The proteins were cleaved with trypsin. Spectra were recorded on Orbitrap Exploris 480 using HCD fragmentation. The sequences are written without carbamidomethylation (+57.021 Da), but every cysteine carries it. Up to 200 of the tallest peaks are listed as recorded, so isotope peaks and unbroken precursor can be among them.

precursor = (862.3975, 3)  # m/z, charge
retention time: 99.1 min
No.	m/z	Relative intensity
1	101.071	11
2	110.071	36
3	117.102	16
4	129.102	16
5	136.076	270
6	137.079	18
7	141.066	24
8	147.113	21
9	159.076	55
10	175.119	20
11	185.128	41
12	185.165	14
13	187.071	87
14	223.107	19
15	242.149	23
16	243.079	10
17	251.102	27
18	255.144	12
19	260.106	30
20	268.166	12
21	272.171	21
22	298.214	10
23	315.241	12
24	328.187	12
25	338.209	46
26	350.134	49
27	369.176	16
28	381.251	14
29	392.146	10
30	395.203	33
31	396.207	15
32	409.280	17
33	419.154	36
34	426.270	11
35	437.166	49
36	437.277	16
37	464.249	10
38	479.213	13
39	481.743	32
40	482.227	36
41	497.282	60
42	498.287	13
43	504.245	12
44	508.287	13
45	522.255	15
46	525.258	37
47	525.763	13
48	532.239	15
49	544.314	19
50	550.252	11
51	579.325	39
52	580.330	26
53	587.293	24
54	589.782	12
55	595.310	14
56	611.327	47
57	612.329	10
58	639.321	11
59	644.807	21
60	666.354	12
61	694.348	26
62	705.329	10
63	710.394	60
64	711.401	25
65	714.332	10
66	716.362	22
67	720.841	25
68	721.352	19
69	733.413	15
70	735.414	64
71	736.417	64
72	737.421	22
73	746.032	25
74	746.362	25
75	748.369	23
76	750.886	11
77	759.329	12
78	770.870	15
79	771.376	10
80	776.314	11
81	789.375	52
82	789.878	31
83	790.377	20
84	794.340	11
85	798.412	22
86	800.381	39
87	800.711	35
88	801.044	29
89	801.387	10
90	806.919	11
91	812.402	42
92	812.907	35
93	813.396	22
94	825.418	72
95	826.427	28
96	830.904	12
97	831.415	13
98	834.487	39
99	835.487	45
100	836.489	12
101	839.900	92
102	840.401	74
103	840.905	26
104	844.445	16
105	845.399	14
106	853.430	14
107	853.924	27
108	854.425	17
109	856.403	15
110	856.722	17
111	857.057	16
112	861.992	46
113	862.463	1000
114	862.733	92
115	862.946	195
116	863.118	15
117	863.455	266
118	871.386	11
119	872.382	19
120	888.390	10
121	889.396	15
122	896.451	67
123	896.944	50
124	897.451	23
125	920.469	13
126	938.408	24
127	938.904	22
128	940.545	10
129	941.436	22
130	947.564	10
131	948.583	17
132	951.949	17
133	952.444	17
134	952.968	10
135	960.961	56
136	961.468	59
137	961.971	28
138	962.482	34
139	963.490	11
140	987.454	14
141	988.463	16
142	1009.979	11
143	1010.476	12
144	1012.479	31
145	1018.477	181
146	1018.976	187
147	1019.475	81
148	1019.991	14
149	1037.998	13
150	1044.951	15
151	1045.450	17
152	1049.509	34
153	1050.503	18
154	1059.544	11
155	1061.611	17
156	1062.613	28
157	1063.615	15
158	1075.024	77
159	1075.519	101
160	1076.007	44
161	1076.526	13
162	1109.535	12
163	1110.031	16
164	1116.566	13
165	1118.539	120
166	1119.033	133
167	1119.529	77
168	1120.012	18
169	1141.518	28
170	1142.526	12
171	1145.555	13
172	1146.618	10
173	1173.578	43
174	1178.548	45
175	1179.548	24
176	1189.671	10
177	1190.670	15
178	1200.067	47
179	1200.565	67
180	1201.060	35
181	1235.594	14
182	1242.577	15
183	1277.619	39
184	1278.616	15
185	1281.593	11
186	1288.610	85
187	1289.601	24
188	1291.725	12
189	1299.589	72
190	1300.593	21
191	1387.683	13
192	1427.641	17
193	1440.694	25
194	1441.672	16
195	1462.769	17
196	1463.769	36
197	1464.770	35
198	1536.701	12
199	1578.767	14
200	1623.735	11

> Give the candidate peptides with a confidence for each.
GEYSLDEITHYVESHDVNPQPR (99%)

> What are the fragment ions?
y1 +R 175.119; y2 +P 272.171; y4 +PQ 497.282; y5 +N 611.327; y6 +V 710.394; y7 +D 825.418; y8++ +H 481.743; y9 +S 1049.509; y9++ 525.258; y10 +E 1178.548; y10++ 589.782; y11 +V 1277.619; y11++ 639.321; y12 +Y 1440.694; y12++ 720.841; y13++ +H 789.375; y14++ +T 839.900; y15++ +I 896.451; y16++ +E 960.961; y17++ +D 1018.477; y18++ +L 1075.024; y19++ +S 1118.539; y20++ +Y 1200.067; y20+++ 800.381; b2 +GE 187.071; b3 +Y 350.134; b4 +S 437.166; b5 +L 550.252; b13 1536.701; b16++ +SHD 938.408; b18++ +VN 1044.951; y2-NH3 255.144; y14-H2O++ 830.904; y16-H2O++ 951.949; y19-H2O++ 1109.535; b4-H2O 419.154; b5-H2O 532.239; b7-H2O 776.314; b8-H2O 889.396; a2 159.076; a5 522.255; prec-H2O+++ 856.403; prec-NH3+++ 856.722; YS-CO internal 223.107; YS internal 251.102; YSLD internal 479.213; Q immonium 101.071; H immonium 110.071; Y immonium 136.076; Y immonium isotope 137.079; y4 isotope 498.287; y9++ isotope 525.763; y5 isotope 612.329; y6 isotope 711.401; y13++ isotope 789.878; y13++ 2nd isotope 790.377; y20+++ isotope 800.711; y20+++ 2nd isotope 801.044; y7 isotope 826.427; y14++ isotope 840.401; y14++ 2nd isotope 840.905; prec-NH3+++ isotope 857.057; b16++ isotope 938.904; y16-H2O++ isotope 952.444; y16++ isotope 961.468; y16++ 2nd isotope 961.971; y17++ isotope 1018.976; y17++ 2nd isotope 1019.475; b18++ isotope 1045.450; y9 isotope 1050.503; y18++ isotope 1075.519; y19-H2O++ isotope 1110.031; y19++ isotope 1119.033; y19++ 2nd isotope 1119.529; y10 isotope 1179.548; y20++ isotope 1200.565; y20++ 2nd isotope 1201.060; y11 isotope 1278.616
Looks chimeric with: IALQGTEAEGM[Oxidation]SNLFK, 2+, precursor 862.94. Ions: y1 147.113; b2 185.128; b3 298.214; b4 426.270; y8 941.436; y9 1012.479; y10 1141.518; y12 1299.589; y13 1427.641